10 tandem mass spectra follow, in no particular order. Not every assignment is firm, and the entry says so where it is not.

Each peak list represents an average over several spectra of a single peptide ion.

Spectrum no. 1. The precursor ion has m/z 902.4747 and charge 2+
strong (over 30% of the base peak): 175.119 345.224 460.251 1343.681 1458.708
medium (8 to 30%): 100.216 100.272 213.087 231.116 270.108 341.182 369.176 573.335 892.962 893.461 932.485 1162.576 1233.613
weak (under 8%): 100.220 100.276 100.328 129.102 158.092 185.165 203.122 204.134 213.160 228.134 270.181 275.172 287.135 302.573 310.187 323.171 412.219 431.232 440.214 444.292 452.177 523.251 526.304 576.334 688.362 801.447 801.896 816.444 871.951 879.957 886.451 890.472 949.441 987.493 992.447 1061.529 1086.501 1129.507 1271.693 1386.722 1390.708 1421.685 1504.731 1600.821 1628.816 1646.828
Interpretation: VLGLGNC[Carbamidomethyl]TVWQTSLAGK 90%
Formula: C79H130N22O24S
What each peak is: 129.102 (y1-H2O), 185.165 (a2), 204.134 (y2), 213.160 (b2), 270.181 (b3), 275.172 (y3), 576.334 (y6), 890.472 (y8), 1421.685 (y13), 1600.821 (b15)

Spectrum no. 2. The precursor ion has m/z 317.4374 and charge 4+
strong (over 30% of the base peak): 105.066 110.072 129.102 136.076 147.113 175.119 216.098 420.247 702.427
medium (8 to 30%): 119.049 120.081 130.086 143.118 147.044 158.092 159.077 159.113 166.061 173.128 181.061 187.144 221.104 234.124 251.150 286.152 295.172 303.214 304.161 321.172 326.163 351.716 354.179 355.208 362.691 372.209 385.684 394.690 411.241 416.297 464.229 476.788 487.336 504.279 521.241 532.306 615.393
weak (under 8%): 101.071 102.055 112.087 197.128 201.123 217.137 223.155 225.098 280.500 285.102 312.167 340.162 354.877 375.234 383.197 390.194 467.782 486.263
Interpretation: VSQLHSQAIKR 99%
Formula: C54H95N19O16
What each peak is: 101.071 (imm. Q), 110.072 (imm. H), 112.087 (imm. R-NH3), 158.092 (y1-NH3), 159.113 (a2), 175.119 (y1), 280.500 (y7^3), 303.214 (y2), 351.716 (y6^2), 411.241 (y7-H2O^2), 416.297 (y3), 420.247 (y7^2), 467.782 (y8-H2O^2), 476.788 (y8^2), 487.336 (y4), 532.306 (y9-NH3^2), 615.393 (y5), 702.427 (y6)

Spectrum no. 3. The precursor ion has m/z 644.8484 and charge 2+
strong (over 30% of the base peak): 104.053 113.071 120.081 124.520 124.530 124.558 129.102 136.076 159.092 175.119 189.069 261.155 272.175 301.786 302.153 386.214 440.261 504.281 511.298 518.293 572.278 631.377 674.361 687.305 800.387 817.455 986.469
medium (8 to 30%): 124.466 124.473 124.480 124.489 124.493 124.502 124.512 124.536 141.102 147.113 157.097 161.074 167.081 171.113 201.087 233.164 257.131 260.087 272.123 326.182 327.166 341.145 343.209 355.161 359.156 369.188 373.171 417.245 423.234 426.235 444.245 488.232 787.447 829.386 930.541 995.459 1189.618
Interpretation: VGDSLWLTGVNK 99%
Formula: C58H93N15O18
What each peak is: 129.102 (a2), 147.113 (y1), 157.097 (b2), 159.092 (imm. W), 260.087 (internal-GDS), 261.155 (y2), 272.123 (b3), 341.145 (b4-H2O), 359.156 (b4), 373.171 (internal-GDSL), 417.245 (y4), 518.293 (y5), 631.377 (y6), 817.455 (y7), 930.541 (y8), 1189.618 (y11)

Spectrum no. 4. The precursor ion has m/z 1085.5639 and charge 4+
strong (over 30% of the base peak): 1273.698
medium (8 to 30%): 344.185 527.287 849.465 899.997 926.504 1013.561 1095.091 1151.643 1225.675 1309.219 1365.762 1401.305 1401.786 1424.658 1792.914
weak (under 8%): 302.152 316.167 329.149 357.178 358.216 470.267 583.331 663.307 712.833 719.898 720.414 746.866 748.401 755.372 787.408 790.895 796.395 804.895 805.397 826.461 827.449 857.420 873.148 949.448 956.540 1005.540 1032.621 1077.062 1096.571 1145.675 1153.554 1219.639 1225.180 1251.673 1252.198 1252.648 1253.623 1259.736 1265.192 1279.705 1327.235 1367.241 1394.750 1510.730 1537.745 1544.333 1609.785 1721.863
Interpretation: VKWFSGDEFGVGDIAIAPFIYN[Deamidated]LFNVGLTWTPRPNLQR 90%
Formula: C206H300N50O54
What each peak is: 316.167 (b5-NH3^2), 329.149 (internal-GVGD), 344.185 (b6-H2O^2), 357.178 (internal-GDIA), 358.216 (internal-PFI), 712.833 (b13^2), 719.898 (y12^2), 804.895 (b15^2), 805.397 (b15^2 isotope), 826.461 (y14^2), 899.997 (y15^2), 949.448 (b8), 956.540 (y16^2), 1005.540 (y17-NH3^2), 1153.554 (b10), 1225.675 (y20^2), 1251.673 (y10-NH3), 1265.192 (y21-H2O^2), 1424.658 (b13), 1537.745 (b14), 1544.333 (y27^2), 1721.863 (b16), 1792.914 (b17)

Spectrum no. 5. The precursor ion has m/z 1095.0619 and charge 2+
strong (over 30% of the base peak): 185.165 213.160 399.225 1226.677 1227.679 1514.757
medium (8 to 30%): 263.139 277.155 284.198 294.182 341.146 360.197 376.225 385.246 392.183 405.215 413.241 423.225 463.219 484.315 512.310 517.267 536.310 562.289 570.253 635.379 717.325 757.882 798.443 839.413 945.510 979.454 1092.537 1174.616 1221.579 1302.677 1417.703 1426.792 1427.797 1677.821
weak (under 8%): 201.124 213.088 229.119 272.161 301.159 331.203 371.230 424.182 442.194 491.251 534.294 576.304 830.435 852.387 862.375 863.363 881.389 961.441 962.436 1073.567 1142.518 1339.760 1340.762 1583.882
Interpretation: VIADIYPDQTQFYVIEFK 99%
Formula: C105H153N21O30
What each peak is: 185.165 (a2), 201.124 (internal-DI-CO), 213.088 (internal-PD), 213.160 (b2), 229.119 (internal-DI), 263.139 (internal-YV), 277.155 (y2-NH3), 284.198 (b3), 294.182 (y2), 341.146 (internal-PDQ), 371.230 (a4), 376.225 (internal-YVI), 392.183 (internal-DIY), 399.225 (b4), 405.215 (y3-H2O), 413.241 (internal-IADI), 423.225 (y3), 442.194 (internal-PDQT), 463.219 (internal-ADIY), 484.315 (a5), 512.310 (b5), 536.310 (y4), 570.253 (internal-PDQTQ), 635.379 (y5), 717.325 (internal-PDQTQF), 757.882 (y12^2), 798.443 (y6), 839.413 (y13^2), 945.510 (y7), 1073.567 (y8), 1174.616 (y9), 1302.677 (y10), 1417.703 (y11), 1514.757 (y12), 1677.821 (y13)

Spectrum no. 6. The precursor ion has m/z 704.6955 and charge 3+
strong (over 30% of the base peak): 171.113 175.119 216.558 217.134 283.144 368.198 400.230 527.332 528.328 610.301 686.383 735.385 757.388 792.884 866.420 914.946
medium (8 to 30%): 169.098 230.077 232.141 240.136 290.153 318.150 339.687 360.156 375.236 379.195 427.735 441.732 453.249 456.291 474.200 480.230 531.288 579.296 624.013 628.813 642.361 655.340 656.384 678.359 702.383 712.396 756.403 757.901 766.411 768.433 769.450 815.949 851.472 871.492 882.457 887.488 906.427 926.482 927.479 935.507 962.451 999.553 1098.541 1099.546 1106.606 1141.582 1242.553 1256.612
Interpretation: VAIPFDNVDDEQIQKPQR 99%
Formula: C92H146N26O31
What each peak is: 171.113 (b2), 175.119 (y1), 360.156 (internal-PFD), 400.230 (y3), 474.200 (internal-PFDN), 610.301 (y15^3), 628.813 (y10^2), 656.384 (y5), 757.388 (b7), 792.884 (y13^2), 866.420 (y14^2), 906.427 (y15-NH3^2), 914.946 (y15^2), 1141.582 (y9), 1256.612 (y10)

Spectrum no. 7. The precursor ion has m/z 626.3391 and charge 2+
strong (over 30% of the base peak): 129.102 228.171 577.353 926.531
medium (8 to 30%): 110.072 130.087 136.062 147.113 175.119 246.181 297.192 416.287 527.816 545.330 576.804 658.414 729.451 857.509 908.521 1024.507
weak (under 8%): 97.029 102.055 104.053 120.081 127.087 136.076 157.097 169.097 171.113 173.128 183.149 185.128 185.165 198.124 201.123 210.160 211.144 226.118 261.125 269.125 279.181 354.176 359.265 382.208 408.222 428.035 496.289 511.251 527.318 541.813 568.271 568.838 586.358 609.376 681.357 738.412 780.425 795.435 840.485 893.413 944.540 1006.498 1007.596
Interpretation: VKS[Phospho]QAIEGLVK 99%
Formula: C52H95N14O19P
What each peak is: 102.055 (imm. E), 129.102 (y1-H2O), 130.087 (y1-NH3), 147.113 (y1), 171.113 (internal-GL), 185.128 (internal-AI), 210.160 (b2-H2O), 211.144 (b2-NH3), 228.171 (b2), 246.181 (y2), 297.192 (b3-H3PO4), 354.176 (b6^2), 359.265 (y3), 416.287 (y4), 496.289 (b5-H3PO4), 527.318 (y5-H2O), 527.816 (y10-H3PO4^2), 545.330 (y5), 576.804 (y10^2), 577.353 (parent-H3PO4^2), 609.376 (b6-H3PO4), 658.414 (y6), 729.451 (y7), 738.412 (b7-H3PO4), 795.435 (b8-H3PO4), 840.485 (y8-NH3), 857.509 (y8), 893.413 (b8), 908.521 (b9-H3PO4), 926.531 (y9-H3PO4), 1006.498 (b9), 1007.596 (b10-H3PO4), 1024.507 (y9)

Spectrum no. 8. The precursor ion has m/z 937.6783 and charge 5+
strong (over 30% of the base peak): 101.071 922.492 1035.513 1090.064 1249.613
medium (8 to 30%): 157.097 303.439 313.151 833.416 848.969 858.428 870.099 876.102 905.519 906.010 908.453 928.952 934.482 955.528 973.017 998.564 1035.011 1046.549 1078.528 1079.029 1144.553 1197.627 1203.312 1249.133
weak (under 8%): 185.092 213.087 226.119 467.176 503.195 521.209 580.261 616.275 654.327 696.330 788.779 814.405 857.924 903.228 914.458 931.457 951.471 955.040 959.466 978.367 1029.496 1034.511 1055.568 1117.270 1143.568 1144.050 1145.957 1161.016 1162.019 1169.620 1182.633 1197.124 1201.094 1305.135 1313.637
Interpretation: VDDDGETM[Oxidation]VVTASSVEQNLKDAPASISVITQEDLQRKPVQNLK 60%
What each peak is: 101.071 (imm. Q), 788.779 (y21^3), 848.969 (y14^2), 905.519 (y15^2), 906.010 (y15^2 isotope), 955.040 (y16^2), 955.528 (y16^2 isotope), 978.367 (b9), 998.564 (y17^2), 1145.957 (y31^3), 1161.016 (b22^2), 1169.620 (y32^3), 1182.633 (y21^2), 1203.312 (y33^3)

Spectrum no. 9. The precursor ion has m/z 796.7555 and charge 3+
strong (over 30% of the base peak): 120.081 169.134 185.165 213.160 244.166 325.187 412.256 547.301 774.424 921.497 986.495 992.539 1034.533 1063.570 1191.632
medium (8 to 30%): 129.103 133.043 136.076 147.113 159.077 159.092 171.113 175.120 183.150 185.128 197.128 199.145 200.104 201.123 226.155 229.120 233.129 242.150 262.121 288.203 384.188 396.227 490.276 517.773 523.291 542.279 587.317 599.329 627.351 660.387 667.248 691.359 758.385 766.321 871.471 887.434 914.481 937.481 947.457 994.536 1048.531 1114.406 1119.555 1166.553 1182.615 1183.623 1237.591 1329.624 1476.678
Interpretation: VILPLLQN[Deamidated]M[Oxidation]LSDPYFSQPAPK 90%
Formula: C111H174N24O32S
What each peak is: 120.081 (imm. F), 129.103 (y1-H2O), 136.076 (imm. Y), 147.113 (y1), 185.165 (a2), 213.160 (b2), 226.155 (y2-H2O), 244.166 (y2), 384.188 (internal-SQPA), 412.256 (y4), 517.773 (y9^2), 523.291 (y5-NH3), 627.351 (y6), 774.424 (y7), 937.481 (y8), 1034.533 (y9)

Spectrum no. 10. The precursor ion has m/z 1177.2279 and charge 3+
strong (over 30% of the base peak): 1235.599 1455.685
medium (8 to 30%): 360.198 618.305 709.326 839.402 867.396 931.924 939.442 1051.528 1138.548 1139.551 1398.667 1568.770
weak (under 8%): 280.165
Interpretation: VN[Deamidated]SMYQTAQPHVYAVGDVIGYPSLASAAYDQGR 90%
Formula: C156H233N41O51S
What each peak is: 360.198 (y3), 618.305 (y12^2), 709.326 (y6), 867.396 (y8), 931.924 (b17^2), 1138.548 (y11), 1139.551 (y11 isotope), 1235.599 (y12), 1398.667 (y13), 1455.685 (y14), 1568.770 (y15)

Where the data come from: In terms of species, the sample is from Escherichia coli. The data were collected using HCD fragmentation.